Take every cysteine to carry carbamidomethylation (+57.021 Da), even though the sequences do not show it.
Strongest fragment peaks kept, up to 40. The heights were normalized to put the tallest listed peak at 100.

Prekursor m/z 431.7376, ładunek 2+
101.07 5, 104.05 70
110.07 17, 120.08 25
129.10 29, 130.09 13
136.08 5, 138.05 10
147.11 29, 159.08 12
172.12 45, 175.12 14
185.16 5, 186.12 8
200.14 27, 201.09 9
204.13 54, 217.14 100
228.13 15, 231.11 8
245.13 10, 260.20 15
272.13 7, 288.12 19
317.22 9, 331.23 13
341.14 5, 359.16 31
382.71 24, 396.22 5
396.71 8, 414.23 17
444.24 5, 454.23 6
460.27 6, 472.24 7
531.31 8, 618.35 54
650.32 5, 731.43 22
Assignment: MLSAEALK, probability 0.99
Theoretical neutral mass: 861.4630 Da | Error: -2.7 ppm | Matched intensity: 58% | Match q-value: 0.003 | Neutral mass: 861.461 Da | Termini: one end was not made by the enzyme
Peak identities: y1 = 147.11 | y2 = 260.20 | y3 = 331.23 | y4 = 460.27 | y5 = 531.31 | y6 = 618.35 | y7 = 731.43 | b2 = 245.13 | y1-H2O = 129.10 | y1-NH3 = 130.09 | a2 = 217.14 | internal-SA = 159.08 | internal-AE = 201.09 | internal-AEA = 272.13 | internal-SAE = 288.12 | internal-SAEA = 359.16 | immonium M = 104.05

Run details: The sample is from Cupriavidus metallidurans CH34. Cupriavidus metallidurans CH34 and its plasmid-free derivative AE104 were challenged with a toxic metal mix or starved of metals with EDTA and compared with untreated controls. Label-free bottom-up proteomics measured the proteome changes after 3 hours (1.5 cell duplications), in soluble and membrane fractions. Recorded for this sample: medium: Tris-buffered mineral salt medium with sodium gluconate. The protein sample was treated with trypsin for digestion. MS/MS on Orbitrap Exploris 480, fragmentation by HCD.